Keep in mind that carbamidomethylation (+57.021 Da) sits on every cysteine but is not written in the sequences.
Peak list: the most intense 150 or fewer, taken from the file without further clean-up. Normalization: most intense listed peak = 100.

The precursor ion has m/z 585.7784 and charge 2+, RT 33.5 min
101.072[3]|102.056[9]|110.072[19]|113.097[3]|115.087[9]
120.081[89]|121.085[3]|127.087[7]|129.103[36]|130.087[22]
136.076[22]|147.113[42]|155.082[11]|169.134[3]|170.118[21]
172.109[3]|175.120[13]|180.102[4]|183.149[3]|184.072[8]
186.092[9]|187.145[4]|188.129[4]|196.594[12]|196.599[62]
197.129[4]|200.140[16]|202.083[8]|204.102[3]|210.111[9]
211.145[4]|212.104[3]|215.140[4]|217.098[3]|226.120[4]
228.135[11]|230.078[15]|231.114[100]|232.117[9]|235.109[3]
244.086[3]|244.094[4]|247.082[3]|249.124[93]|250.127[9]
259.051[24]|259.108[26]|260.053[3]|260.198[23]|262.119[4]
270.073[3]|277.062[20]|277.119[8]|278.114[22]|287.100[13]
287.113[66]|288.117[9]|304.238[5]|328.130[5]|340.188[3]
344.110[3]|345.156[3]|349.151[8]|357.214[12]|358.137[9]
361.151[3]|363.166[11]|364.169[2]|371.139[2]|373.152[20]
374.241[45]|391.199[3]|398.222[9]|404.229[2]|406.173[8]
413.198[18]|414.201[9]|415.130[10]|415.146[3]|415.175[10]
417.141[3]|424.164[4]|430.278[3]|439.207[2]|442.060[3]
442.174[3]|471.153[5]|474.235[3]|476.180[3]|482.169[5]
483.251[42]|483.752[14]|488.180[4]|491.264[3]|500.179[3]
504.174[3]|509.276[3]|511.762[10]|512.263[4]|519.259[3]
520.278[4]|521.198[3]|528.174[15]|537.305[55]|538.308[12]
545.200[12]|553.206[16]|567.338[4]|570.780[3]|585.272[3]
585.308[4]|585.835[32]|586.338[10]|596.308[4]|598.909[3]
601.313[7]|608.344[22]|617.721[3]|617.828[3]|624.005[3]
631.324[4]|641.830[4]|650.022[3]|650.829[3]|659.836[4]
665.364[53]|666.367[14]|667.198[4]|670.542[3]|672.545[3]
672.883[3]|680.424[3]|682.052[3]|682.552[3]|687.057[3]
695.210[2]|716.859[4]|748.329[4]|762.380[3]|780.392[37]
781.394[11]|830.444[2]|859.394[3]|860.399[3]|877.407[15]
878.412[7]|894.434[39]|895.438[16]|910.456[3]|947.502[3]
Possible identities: {"EFNDGAYNIK": 0.99}
Chemical formula: C52H75N13O18 | Explained intensity: 52% | Protein match: Fascin (FSCN1, Q16658) | Location: 417-426 | Species: Homo sapiens | Observed mass: 1169.542 Da | Order not shown by the fragments: E1-F2
Fragment matches: a1 102.056, immonium F 120.081, immonium F isotope 121.085, y1-H2O 129.103, y1-NH3 130.087, immonium Y 136.076, y1 147.113, int NI-CO 200.140, int ND-CO 202.083, int NI 228.135, int ND 230.078, int AY 235.109, int DGA 244.094, a2 249.124, a2 isotope 250.127, b2-H2O 259.108, y2 260.198, int FN 262.119, b2 277.119, int YN 278.114, int NDG 287.100, int AYN 349.151, y3-NH3 357.214, int NDGA 358.137, a3 363.166, a3 isotope 364.169, b3-H2O 373.152, y3 374.241, int YNI 391.199, int GAYN 406.173, y8-NH3²⁺ 439.207, b4-H2O 488.180, y4-NH3 520.278, y4 537.305, y4 isotope 538.308, b5-H2O 545.200, y5 608.344, y6 665.364, y6 isotope 666.367, y7-H2O 762.380, y7 780.392, y7 isotope 781.394, y8-NH3 877.407, y8-NH3 isotope 878.412, y8 894.434, y8 isotope 895.438

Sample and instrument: The sample was sourced from Homo sapiens. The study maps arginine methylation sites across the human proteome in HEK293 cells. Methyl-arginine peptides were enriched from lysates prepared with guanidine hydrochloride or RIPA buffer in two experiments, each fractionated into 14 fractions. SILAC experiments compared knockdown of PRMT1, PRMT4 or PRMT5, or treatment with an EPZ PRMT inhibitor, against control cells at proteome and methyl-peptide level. Experimental condition: strain: HEK293; material: cells; fraction: 13. Peptides were fragmented with HCD.